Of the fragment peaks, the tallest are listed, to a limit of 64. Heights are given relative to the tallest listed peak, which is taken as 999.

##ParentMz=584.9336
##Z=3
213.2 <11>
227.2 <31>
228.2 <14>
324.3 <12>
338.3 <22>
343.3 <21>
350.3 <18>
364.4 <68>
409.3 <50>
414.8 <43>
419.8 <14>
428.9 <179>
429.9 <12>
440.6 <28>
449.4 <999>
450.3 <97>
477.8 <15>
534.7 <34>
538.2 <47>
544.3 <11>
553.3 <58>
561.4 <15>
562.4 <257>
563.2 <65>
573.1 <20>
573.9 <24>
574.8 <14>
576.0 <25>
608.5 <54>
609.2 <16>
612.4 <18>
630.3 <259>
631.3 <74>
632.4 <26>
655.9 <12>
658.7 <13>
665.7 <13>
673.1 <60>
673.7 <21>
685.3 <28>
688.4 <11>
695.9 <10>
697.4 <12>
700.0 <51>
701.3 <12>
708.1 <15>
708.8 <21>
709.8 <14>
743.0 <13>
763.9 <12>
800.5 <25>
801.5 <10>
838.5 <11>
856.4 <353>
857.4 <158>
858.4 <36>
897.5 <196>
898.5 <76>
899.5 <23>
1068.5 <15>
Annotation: 538.2 [y(4)], 685.3 [y(5) +F], 343.3 [y(5)^2], 897.5 [y(7) +DP], 449.4 [y(7)^2], 856.4 [b(7)], 428.9 [b(7)^2], 534.7 [b(9)^2 +DP], 608.5 [b(10)^2 +F], 857.4 [b(7) M+1], 898.5 [y(7) M+1]
Best match: QSFDHLKDPFDM[Oxidation]EK - 75%; else QSFDHLKPDFDM[Oxidation]EK - 5%
Neutral mass: 1751.779 Da

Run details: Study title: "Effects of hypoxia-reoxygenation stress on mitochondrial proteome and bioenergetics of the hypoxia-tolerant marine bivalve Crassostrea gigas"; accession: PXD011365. The sample originates from Magallana gigas. The peptides come from proteins digested with trypsin. The fragment scans are low resolution (about ±0.5 m/z).